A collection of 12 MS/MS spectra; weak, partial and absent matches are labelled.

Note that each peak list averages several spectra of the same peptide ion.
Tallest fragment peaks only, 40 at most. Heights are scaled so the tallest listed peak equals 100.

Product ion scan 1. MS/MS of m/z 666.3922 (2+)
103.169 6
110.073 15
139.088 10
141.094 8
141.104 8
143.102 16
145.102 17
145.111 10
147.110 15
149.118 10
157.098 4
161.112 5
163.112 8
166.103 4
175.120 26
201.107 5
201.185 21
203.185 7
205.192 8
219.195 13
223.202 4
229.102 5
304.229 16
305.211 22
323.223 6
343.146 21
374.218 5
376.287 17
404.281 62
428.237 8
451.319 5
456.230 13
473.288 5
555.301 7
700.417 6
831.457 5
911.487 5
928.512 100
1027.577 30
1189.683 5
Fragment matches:
* 175.120 = y1
* 374.218 = y3
* 473.288 = y4
* 700.417 = y6
* 831.457 = y7
* 928.512 = y8
* 404.281 = b1
* 911.487 = y8-NH3
* 376.287 = a1
* 201.107 = internal-PM-CO
* 229.102 = internal-PM
* 343.146 = internal-PMN
* 456.230 = internal-PMNI
* 555.301 = internal-PMNIV
* 305.211 = whole tag
Assignment: [iTRAQ8plex]-VPMNIVAQR (confidence 99%)
Calculated mass: 1330.7698 Da; Order taken from the database: N4-I5, A7-Q8

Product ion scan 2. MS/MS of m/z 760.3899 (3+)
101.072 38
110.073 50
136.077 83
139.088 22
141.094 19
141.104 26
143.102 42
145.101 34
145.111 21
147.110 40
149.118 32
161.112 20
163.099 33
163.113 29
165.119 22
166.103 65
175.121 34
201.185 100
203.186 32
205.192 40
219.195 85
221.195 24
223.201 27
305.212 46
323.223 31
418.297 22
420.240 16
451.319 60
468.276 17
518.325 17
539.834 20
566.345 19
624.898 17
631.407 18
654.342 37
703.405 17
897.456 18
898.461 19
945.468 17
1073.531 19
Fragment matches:
* 451.319 = y1
* 566.345 = y2
* 703.405 = y3
* 468.276 = b1
* 654.342 = b3
* 945.468 = b5
* 1073.531 = b6
* 101.072 = immonium Q
* 110.073 = immonium H
* 136.077 = immonium Y
* 305.212 = whole tag
Assignment: [iTRAQ8plex]-YADYQQIQFN[Deamidated]HDK[iTRAQ8plex] (confidence 99%)
Calculated mass: 2278.1480 Da; Order taken from the database: A2-D3, Y4-Q5, I7-N10

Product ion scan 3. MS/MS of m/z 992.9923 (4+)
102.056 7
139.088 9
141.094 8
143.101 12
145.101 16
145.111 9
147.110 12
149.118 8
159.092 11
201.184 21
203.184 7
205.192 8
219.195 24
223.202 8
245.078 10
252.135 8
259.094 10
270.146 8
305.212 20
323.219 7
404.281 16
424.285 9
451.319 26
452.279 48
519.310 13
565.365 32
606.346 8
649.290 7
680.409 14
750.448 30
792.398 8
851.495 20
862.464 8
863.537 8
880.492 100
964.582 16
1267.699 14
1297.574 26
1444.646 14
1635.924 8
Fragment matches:
* 451.319 = y1
* 565.365 = y2
* 863.537 = y5
* 1267.699 = y9
* 1635.924 = y13
* 404.281 = b1
* 519.310 = b2
* 606.346 = b3
* 1297.574 = b8
* 1444.646 = b9
* 252.135 = internal-PTA-H2O
* 270.146 = internal-PTA
* 102.056 = immonium E
* 159.092 = immonium W
* 305.212 = whole tag
Assignment: [iTRAQ8plex]-VN[Deamidated]SWTC[Carbamidomethyl]EDFLAVDESFQPTAVGFAEALNNK[iTRAQ8plex] (confidence 90%)
Calculated mass: 3967.9400 Da; Order taken from the database: W4-D8, L10-Q17, P18-V21, G22-E25, A26-N28

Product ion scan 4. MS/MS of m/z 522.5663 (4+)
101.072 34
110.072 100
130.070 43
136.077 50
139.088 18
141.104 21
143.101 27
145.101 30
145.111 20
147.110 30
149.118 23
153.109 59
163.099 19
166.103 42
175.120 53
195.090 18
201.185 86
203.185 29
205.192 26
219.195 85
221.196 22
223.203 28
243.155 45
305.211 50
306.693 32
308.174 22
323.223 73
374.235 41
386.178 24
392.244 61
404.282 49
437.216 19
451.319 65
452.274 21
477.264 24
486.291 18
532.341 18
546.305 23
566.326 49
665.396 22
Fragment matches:
* 451.319 = y1
* 404.282 = b1
* 532.341 = b2
* 101.072 = immonium Q
* 110.072 = immonium H
* 305.211 = whole tag
Assignment: [iTRAQ8plex]-VQENLIGHLVTQK[iTRAQ8plex] (confidence 90%)
Calculated mass: 2086.2360 Da; Order taken from the database: E3-Q12

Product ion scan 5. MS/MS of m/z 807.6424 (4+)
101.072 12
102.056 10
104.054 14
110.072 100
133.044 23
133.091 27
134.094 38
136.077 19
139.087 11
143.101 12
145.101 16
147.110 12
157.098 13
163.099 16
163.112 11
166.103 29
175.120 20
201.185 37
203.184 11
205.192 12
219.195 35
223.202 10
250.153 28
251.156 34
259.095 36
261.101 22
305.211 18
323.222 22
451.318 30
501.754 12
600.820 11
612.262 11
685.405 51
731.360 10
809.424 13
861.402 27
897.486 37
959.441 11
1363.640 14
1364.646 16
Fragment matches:
* 175.120 = y1
* 685.405 = y6
* 897.486 = y8
* 809.424 = y14-H2O 2+
* 101.072 = immonium Q
* 102.056 = immonium E
* 104.054 = immonium M
* 110.072 = immonium H
* 133.044 = immonium C(cam)
* 136.077 = immonium Y
* 305.211 = whole tag
Assignment: [iTRAQ8plex]-YAGQYDVVTC[Carbamidomethyl]MEMLEHVPDPQSVVR (confidence 60%)

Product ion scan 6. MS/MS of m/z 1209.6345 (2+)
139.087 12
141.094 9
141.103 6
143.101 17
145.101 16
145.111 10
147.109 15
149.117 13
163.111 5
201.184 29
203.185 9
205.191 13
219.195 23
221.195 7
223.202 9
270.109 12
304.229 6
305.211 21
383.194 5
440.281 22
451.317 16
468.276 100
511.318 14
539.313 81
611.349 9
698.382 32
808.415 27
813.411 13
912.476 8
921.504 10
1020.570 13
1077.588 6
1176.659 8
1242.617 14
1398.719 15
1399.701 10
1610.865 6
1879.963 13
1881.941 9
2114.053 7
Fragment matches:
* 451.317 = y1
* 611.349 = y2
* 698.382 = y3
* 813.411 = y4
* 912.476 = y5
* 1242.617 = y8
* 1398.719 = y10
* 1610.865 = y12
* 1879.963 = y15
* 468.276 = b1
* 539.313 = b2
* 808.415 = b5
* 921.504 = b6
* 1020.570 = b7
* 1077.588 = b8
* 1176.659 = b9
* 440.281 = a1
* 511.318 = a2
* 270.109 = internal-PGD
* 383.194 = internal-PGDL
* 305.211 = whole tag
* 1399.701 = y10 isotope
Assignment: [iTRAQ8plex]-YAPGDLVGVGC[Carbamidomethyl]IVDSC[Carbamidomethyl]K[iTRAQ8plex] (confidence 99%)
Calculated mass: 2417.2544 Da; Order taken from the database: P3-D5, G10-I12

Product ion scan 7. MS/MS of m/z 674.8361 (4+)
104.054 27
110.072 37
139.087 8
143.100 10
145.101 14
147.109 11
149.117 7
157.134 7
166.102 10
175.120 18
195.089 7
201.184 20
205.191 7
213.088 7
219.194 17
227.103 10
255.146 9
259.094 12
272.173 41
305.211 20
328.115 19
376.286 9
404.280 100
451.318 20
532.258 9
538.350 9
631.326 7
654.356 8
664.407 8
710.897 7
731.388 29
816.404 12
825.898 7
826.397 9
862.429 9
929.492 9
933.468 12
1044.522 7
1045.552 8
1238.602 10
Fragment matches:
* 175.120 = y1
* 272.173 = y2
* 532.258 = y4
* 631.326 = y5
* 816.404 = y7
* 929.492 = y8
* 1044.522 = y9
* 1238.602 = y11
* 825.898 = y15 2+
* 404.280 = b1
* 731.388 = b4
* 862.429 = b5
* 933.468 = b6
* 255.146 = y2-NH3
* 376.286 = a1
* 195.089 = internal-HG
* 213.088 = internal-PD
* 227.103 = internal-EP
* 328.115 = internal-PDD
* 104.054 = immonium M
* 110.072 = immonium H
* 305.211 = whole tag
* 826.397 = y15 2+ isotope
Assignment: [iTRAQ8plex]-VPDDMAIAGFHGHDIGQVMEPR (confidence 99%)
Calculated mass: 2695.3153 Da; Order taken from the database: P2-D4, A8-H11, G12-H13, G16-Q17, M19-E20

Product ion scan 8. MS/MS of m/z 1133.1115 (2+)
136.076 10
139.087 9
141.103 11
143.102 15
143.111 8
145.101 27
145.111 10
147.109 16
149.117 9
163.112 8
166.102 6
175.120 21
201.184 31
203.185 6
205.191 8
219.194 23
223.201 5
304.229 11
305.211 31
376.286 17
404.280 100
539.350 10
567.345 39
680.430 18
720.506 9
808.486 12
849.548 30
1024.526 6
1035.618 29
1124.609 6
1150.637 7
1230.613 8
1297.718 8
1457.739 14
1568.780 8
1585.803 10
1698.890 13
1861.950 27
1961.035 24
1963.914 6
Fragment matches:
* 175.120 = y1
* 720.506 = y3
* 849.548 = y4
* 1035.618 = y6
* 1150.637 = y7
* 1297.718 = y8
* 1457.739 = y9
* 1585.803 = y10
* 1698.890 = y11
* 1861.950 = y12
* 404.280 = b1
* 567.345 = b2
* 680.430 = b3
* 808.486 = b4
* 1230.613 = b7
* 1568.780 = y10-NH3
* 376.286 = a1
* 539.350 = a2
* 1124.609 = precursor-NH3 2+
* 136.076 = immonium Y
* 305.211 = whole tag
Assignment: [iTRAQ8plex]-VYLQC[Carbamidomethyl]FDADELK[iTRAQ8plex]R (confidence 99%)
Calculated mass: 2264.2085 Da; Order taken from the database: A8-D9, L11-K12

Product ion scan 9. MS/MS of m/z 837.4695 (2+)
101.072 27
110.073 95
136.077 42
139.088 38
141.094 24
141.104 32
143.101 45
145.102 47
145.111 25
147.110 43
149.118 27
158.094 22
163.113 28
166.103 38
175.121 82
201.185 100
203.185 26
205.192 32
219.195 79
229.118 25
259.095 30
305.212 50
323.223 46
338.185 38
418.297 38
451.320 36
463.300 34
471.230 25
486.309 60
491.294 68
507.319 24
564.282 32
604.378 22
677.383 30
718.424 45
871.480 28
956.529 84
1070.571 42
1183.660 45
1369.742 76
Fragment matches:
* 175.121 = y1
* 486.309 = y4
* 956.529 = y8
* 1070.571 = y9
* 1183.660 = y10
* 491.294 = b1
* 604.378 = b2
* 718.424 = b3
* 158.094 = y1-NH3
* 463.300 = a1
* 471.230 = internal-PPFE
* 305.212 = whole tag
Assignment: [iTRAQ8plex]-WINPPFEPTIR (confidence 99%)
Calculated mass: 1672.9244 Da; Order taken from the database: P4-E7, P8-I10

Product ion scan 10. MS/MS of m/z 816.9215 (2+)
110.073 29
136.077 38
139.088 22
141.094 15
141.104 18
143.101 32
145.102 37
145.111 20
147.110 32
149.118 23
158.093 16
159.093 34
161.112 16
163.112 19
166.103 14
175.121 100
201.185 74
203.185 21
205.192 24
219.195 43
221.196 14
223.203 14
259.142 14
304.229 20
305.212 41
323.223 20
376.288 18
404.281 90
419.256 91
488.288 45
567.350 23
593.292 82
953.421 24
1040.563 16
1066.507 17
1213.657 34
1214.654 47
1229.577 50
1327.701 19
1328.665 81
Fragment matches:
* 175.121 = y1
* 593.292 = y4
* 953.421 = y8
* 1066.507 = y9
* 1229.577 = y10
* 404.281 = b1
* 567.350 = b2
* 1040.563 = b7
* 158.093 = y1-NH3
* 259.142 = y2-NH3
* 376.288 = a1
* 136.077 = immonium Y
* 159.093 = immonium W
* 305.212 = whole tag
Assignment: [iTRAQ8plex]-VYLSSADWMTR (confidence 99%)
Calculated mass: 1631.8284 Da; Order taken from the database: S4-D7, W8-T10

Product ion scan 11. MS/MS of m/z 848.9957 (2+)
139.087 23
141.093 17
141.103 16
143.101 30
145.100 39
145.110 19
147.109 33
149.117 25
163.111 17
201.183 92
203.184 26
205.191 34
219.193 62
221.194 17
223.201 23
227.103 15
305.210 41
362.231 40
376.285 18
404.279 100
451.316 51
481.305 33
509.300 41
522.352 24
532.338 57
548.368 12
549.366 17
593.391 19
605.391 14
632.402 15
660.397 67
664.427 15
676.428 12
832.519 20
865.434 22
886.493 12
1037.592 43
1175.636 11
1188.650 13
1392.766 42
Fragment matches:
* 451.316 = y1
* 522.352 = y2
* 593.391 = y3
* 664.427 = y4
* 1037.592 = y7
* 404.279 = b1
* 532.338 = b2
* 660.397 = b3
* 886.493 = b5
* 1175.636 = b8
* 376.285 = a1
* 632.402 = a3
* 305.210 = whole tag
Assignment: [iTRAQ8plex]-VQQPEFAAAK[iTRAQ8plex] (confidence 99%)
Calculated mass: 1695.9769 Da; Order taken from the database: P4-E5

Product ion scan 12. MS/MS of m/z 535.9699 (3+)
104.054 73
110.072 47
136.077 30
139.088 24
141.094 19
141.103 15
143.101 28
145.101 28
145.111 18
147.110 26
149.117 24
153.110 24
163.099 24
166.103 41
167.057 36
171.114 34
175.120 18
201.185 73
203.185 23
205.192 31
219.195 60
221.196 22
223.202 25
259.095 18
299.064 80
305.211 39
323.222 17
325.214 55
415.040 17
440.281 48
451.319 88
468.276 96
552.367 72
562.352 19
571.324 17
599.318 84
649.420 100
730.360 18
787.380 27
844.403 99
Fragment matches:
* 451.319 = y1
* 552.367 = y2
* 649.420 = y3
* 325.214 = y3 2+
* 468.276 = b1
* 599.318 = b2
* 730.360 = b3
* 787.380 = b4
* 844.403 = b5
* 440.281 = a1
* 571.324 = a2
* 171.114 = internal-GI
* 104.054 = immonium M
* 136.077 = immonium Y
* 305.211 = whole tag
Assignment: [iTRAQ8plex]-YMMGGIPTK[iTRAQ8plex] (confidence 99%)
Calculated mass: 1604.8880 Da; Order taken from the database: none

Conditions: Sample origin: Escherichia coli. Acquired with HCD fragmentation.